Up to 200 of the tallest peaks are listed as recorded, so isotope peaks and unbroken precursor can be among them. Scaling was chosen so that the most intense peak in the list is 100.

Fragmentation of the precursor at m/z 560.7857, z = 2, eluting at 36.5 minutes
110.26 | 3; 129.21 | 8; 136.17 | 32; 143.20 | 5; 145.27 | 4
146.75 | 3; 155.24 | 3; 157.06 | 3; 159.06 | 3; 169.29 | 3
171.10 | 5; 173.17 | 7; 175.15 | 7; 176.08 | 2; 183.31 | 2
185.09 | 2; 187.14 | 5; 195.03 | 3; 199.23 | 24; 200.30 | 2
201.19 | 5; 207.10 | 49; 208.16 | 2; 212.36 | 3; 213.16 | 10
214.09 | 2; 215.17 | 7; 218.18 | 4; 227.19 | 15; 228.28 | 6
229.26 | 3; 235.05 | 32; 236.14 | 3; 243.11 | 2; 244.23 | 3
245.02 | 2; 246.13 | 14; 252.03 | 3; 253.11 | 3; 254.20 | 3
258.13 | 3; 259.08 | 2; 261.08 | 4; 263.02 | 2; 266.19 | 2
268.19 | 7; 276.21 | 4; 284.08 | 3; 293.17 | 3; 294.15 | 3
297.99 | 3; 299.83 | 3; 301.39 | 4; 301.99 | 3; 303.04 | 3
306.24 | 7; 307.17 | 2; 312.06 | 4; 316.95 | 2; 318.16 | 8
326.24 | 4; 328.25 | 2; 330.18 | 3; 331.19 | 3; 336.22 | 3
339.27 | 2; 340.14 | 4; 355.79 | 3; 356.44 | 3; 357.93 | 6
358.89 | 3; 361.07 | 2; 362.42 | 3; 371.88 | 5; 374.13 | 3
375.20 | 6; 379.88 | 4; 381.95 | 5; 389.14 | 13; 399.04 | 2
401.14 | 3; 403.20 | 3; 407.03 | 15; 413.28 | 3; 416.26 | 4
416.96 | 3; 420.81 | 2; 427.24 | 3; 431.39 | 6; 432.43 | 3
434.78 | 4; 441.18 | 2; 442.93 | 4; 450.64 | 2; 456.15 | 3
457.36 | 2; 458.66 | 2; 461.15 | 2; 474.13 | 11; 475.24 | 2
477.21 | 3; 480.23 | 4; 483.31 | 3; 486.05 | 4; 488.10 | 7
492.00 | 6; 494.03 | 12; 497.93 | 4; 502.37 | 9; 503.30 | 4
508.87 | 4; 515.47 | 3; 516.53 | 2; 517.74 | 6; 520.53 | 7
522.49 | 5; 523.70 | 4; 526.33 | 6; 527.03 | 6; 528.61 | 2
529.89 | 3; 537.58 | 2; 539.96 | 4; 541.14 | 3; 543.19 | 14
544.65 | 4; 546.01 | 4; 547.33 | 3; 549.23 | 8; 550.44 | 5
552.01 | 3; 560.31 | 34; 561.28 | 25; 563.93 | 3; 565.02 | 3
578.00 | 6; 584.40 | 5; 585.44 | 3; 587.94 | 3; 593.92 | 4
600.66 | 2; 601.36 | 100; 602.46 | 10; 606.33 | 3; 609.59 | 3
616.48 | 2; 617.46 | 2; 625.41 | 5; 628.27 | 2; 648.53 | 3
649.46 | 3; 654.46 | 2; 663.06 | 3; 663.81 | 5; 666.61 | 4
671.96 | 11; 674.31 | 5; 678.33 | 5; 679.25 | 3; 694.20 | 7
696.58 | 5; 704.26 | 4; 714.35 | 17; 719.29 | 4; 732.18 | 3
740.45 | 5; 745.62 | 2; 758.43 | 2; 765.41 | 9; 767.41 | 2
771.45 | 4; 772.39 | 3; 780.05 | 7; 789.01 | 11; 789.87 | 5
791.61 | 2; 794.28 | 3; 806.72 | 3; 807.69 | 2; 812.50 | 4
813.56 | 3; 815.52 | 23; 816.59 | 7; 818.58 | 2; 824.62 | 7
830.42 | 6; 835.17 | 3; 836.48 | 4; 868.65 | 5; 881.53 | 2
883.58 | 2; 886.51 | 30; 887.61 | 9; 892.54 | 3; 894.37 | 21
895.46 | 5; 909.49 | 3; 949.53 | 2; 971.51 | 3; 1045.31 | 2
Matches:
1. AYATLPEEAR, probability 0.99
Chemical formula: C49H77N13O17
Calculated monoisotopic mass: 1119.5560 Da
Precursor error: +0.7 ppm
Explained intensity: 32%
Bond coverage: 7 of 9
Protein's organism: Methylorubrum extorquens
Observed mass: 1119.557 Da
Residues the ladder does not order: A1-Y2, P6-E7
Explained peaks: 136.17 is Imm-Y, 175.15 is y1, 207.10 is a2, 235.05 is b2, 246.13 is y2, 375.20 is y3, 389.14 is b4-H2O, 407.03 is b4, 502.37 is b5-H2O, 503.30 is b5-H2O M+1, 601.36 is y5, 602.46 is y5 M+1, 714.35 is y6, 815.52 is y7, 816.59 is y7 M+1, 886.51 is y8, 887.61 is y8 M+1

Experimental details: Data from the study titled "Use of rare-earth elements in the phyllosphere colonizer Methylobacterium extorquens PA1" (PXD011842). Species sampled: Methylorubrum extorquens PA1. Protease for the digest: trypsin. Fragmentation was carried out by HCD, with Orbitrap Fusion as the instrument. Fragment masses are of low resolution, good to about 0.5 m/z.